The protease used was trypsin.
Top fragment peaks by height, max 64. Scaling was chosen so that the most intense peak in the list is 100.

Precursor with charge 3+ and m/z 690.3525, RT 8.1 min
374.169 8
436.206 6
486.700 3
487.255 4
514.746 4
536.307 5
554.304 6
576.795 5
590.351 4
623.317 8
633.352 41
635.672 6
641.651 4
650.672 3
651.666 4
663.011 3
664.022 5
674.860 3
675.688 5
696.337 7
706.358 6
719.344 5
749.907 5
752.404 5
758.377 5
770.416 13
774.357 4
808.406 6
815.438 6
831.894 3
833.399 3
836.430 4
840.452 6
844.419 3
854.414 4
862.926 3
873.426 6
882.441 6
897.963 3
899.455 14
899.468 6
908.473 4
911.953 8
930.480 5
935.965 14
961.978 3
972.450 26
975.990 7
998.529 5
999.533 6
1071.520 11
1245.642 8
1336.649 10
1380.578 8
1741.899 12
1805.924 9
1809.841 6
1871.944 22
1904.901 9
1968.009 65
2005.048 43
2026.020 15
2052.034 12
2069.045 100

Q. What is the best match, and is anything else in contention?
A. TPQARPSSM[+15.9949]VVEHPEFLK (99%)

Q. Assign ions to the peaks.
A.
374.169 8 int PEF
436.206 6 ?
486.700 3 ?
487.255 4 int PEFL
514.746 4 ?
536.307 5 y4
554.304 6 b5
576.795 5 b11-H2O^2
590.351 4 ?
623.317 8 ?
633.352 41 y5
635.672 6 ?
641.651 4 ?
650.672 3 ?
651.666 4 ?
663.011 3 ?
664.022 5 ?
674.860 3 ?
675.688 5 ?
696.337 7 ?
706.358 6 ?
719.344 5 ?
749.907 5 ?
752.404 5 y6-H2O
758.377 5 y13^2
770.416 13 y6
774.357 4 ?
808.406 6 b8-NH3
815.438 6 ?
831.894 3 b15^2
833.399 3 ?
836.430 4 y14^2
840.452 6 ?
844.419 3 ?
854.414 4 ?
862.926 3 ?
873.426 6 ?
882.441 6 y7-NH3
897.963 3 ?
899.455 14 ?
899.468 6 y7
908.473 4 ?
911.953 8 ?
930.480 5 ?
935.965 14 y16^2
961.978 3 b17^2
972.450 26 b9
975.990 7 y17-NH3^2
998.529 5 y8
999.533 6 y8 M+1
1071.520 11 b10
1245.642 8 ?
1336.649 10 ?
1380.578 8 ?
1741.899 12 ?
1805.924 9 ?
1809.841 6 b16
1871.944 22 ?
1904.901 9 b17-H2O
1968.009 65 y17
2005.048 43 ?
2026.020 15 ?
2052.034 12 ?
2069.045 100 precursor

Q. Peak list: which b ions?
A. b5, b9, b10, b15, b16 and b17.

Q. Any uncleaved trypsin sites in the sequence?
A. Missed cleavages: none.